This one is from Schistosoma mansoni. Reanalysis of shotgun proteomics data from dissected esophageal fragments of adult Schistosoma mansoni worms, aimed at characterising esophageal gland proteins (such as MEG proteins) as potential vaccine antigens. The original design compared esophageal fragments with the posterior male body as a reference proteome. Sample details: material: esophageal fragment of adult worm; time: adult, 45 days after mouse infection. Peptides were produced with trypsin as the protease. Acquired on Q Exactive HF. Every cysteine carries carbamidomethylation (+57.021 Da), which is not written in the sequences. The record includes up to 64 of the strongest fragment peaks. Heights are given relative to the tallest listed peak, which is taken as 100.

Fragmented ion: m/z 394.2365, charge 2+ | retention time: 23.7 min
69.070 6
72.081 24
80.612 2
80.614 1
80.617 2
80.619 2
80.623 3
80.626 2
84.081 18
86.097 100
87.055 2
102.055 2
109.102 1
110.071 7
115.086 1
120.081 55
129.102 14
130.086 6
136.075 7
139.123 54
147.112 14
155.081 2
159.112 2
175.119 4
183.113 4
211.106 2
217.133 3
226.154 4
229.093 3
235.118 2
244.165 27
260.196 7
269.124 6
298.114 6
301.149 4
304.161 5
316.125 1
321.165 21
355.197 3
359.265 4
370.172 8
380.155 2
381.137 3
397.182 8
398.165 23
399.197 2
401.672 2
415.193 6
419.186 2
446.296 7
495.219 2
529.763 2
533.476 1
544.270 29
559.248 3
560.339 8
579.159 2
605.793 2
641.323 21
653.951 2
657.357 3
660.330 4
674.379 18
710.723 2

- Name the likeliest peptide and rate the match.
  1. INNSVIK (0.99)

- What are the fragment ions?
  147.112  y1
260.196  y2
359.265  y3
446.296  y4
560.339  y5
674.379  y6
129.102  y1-H2O
130.086  y1-NH3
657.357  y6-NH3
211.106  b2-NH3
298.114  int(NNS-H2O)
301.149  int(NSV)
316.125  int(NNS)
415.193  int(NNSV)
72.081  imm. V
84.081  imm. K-NH3
86.097  imm. L/I
87.055  imm. N